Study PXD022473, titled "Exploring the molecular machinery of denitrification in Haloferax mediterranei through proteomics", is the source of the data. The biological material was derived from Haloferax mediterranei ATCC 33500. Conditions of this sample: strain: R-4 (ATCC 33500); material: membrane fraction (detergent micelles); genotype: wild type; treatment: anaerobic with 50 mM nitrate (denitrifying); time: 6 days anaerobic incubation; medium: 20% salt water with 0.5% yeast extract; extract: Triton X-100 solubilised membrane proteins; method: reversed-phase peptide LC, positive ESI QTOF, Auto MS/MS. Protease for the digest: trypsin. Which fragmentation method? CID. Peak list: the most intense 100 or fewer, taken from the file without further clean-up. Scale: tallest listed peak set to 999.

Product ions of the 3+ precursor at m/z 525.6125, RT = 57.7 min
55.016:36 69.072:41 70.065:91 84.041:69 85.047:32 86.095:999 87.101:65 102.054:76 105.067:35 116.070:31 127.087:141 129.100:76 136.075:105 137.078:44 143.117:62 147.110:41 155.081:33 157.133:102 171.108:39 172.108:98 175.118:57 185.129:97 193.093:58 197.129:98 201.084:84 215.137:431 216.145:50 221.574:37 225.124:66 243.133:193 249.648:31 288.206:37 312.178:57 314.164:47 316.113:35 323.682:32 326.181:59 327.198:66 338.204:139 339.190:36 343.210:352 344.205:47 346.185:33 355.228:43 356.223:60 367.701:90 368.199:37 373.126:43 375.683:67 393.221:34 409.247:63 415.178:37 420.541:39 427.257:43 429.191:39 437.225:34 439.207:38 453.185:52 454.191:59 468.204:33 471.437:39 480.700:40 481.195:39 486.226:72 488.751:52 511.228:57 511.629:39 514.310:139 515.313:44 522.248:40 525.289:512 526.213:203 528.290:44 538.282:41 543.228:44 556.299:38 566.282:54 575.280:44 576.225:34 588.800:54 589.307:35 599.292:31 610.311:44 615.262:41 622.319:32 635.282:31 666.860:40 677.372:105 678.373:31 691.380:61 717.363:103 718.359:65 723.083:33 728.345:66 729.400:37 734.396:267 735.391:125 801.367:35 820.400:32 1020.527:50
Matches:
- EILAEDGIGYK[Carbamyl]PAR | fairly confident
Chemical formula: C69H111N19O23; Theoretical neutral mass: 1573.8100 Da; Mass error: +3.6 ppm; Backbone bonds with an ion: 10 of 13; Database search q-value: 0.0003; Protein match: Small ribosomal subunit protein eS6 (rps6E, I3R5R7); Residues: 74-87; Taxon: Haloferax mediterranei; Stretches of unproven order: E1-I2, D6-G7, P12-A13
Matched peaks: {"70.065": "imm. P", "86.095": "imm. L/I", "102.054": "a1", "136.075": "imm. Y", "157.133": "internal-LA-CO", "172.108": "y3^2", "175.118": "y1", "185.129": "internal-LA", "215.137": "a2", "225.124": "b2-H2O", "243.133": "b2", "316.113": "internal-AED", "326.181": "y3-NH3", "338.204": "b3-H2O", "339.190": "y5^2", "343.210": "y3", "356.223": "b3", "367.701": "y6^2", "368.199": "y6^2 M+1", "409.247": "b4-H2O", "427.257": "b4", "514.310": "y4", "515.313": "y4 M+1", "538.282": "b5-H2O", "556.299": "b5", "566.282": "y10-NH3^2", "610.311": "y11^2", "677.372": "y5", "678.373": "y5 M+1", "717.363": "y6-NH3", "728.345": "b7", "734.396": "y6"}